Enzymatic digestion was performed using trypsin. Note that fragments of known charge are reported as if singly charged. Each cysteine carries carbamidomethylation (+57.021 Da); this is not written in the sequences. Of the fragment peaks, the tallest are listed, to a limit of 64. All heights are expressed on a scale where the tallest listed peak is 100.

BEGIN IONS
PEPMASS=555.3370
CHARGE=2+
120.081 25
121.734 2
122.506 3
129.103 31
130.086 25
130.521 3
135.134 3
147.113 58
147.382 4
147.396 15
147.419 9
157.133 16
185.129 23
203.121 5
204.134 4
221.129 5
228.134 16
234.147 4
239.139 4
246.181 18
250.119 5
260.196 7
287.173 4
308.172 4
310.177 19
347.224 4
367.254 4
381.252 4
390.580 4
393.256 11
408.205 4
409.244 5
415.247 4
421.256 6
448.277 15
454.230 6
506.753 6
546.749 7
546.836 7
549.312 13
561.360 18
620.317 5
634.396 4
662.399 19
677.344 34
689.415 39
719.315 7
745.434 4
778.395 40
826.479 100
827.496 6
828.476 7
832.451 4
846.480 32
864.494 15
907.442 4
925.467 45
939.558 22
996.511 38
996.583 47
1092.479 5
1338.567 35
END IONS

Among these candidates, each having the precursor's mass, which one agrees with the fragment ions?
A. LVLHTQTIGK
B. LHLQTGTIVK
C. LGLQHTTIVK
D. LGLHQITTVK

Candidate D: LGLHQITTVK. The b and y ions that match come to 3 for A, 4 for B, 8 for C and 13 for D.

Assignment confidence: confident, 99%
Peak identities: 129.10: y1-H2O, 130.09: y1-NH3, 147.11: y1, 246.18: y2, 308.17: internal-GLH, 347.22: y3, 421.26: b4, 448.28: y4, 549.31: b5, 561.36: y5, 662.40: b6, 689.42: y6, 745.43: b7-H2O, 826.48: y7, 846.48: b8-H2O, 864.49: b8, 939.56: y8, 996.58: y9